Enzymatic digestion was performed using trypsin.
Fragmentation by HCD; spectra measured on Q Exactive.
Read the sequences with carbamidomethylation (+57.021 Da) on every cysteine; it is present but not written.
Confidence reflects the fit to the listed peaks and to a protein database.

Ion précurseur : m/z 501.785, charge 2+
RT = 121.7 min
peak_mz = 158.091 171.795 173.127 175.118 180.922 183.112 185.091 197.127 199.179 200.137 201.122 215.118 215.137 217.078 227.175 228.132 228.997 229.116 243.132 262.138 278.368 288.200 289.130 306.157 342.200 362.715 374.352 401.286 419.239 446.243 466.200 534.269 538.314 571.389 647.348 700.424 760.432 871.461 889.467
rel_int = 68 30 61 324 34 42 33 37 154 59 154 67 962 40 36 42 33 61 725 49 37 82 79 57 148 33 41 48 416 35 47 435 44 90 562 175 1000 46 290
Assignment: LEILDIMR (confident, 99%)
Theoretical neutral mass: 1001.5580 Da | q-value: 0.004
Labelled peaks: 158.091 (y1-17); 175.118 (y1); 199.179 (int(IL-28)); 201.122 (int(LD-28)); 215.137 (a2); 227.175 (int(IL)); 229.116 (int(LD)); 243.132 (b2); 289.130 (y2-17); 306.157 (y2); 342.200 (int(ILD)); 419.239 (y3); 534.269 (y4); 647.348 (y5); 760.432 (y6); 871.461 (y7-18); 889.467 (y7)